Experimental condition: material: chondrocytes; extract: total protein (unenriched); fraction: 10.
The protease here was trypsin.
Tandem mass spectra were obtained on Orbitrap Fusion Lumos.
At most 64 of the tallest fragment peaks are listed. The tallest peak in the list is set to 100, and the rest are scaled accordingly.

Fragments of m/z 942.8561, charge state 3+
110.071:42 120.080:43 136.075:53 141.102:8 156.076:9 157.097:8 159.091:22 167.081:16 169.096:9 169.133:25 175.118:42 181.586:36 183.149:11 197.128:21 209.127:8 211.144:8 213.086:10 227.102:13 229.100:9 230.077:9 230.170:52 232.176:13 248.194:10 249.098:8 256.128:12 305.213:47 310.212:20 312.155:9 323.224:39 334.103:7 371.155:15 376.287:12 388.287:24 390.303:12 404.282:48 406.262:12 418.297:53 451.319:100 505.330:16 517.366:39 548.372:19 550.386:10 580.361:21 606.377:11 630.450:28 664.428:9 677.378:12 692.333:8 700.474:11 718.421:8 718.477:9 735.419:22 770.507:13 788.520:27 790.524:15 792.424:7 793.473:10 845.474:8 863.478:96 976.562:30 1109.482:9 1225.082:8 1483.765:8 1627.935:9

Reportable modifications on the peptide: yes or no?
Yes. What should be reported: a TMTpro tag on the N-terminus, carbamidomethylation on C13 and a TMTpro tag on K19.

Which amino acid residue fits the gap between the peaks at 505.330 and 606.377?
Gap 101.047: threonine (T), residue mass 101.048.

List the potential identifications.
#1 [TMTpro]-LSTEQIPVLYPTC[Carbamidomethyl]NIENVK[TMTpro] (confidence 0.99)

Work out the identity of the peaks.
451.319 y1
550.386 y2
664.428 y3
793.473 y4
418.297 b1
505.330 b2
606.377 b3
735.419 b4
863.478 b5
976.562 b6
845.474 b5-H2O
390.303 a1
310.212 internal IPV
136.075 imm Y
305.213 whole tag

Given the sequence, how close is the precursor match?
Theoretical m/z 942.8571; mass error -1.0 ppm.

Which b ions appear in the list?
b1, b2, b3, b4, b5 and b6.